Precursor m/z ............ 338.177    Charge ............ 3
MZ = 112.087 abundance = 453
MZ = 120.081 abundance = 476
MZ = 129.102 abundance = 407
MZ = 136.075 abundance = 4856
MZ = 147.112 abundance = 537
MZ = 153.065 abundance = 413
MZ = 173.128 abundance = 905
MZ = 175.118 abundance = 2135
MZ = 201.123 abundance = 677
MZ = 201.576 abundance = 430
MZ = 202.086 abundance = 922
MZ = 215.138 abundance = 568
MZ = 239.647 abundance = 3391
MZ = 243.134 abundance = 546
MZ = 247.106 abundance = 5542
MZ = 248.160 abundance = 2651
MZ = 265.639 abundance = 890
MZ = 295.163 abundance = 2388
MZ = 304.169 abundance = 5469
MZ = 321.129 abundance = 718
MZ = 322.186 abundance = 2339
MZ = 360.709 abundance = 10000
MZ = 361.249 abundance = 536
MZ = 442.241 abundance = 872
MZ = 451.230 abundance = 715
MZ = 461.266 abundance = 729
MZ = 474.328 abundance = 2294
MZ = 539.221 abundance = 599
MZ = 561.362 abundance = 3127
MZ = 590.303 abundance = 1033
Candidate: EYLERFR
How sure: favoured, 80%
Other possibilities: EYIERFR - outside chance, 20%
I/L variants: identical fragment masses.
Fragment annotation under the best match: y1 = 175.118; y2 = 322.186; y3(2+) = 239.647; y4(2+) = 304.169; y5(2+) = 360.709; y6(2+) = 442.241; y4-17 = 590.303; y4-18(2+) = 295.163; internal LE-28 = 215.138; internal LE = 243.134; R-17 immonium = 112.087; F immonium = 120.081; Y immonium = 136.075

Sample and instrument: Species: Homo sapiens. Protein digestion was performed with trypsin. The fragments were produced by HCD.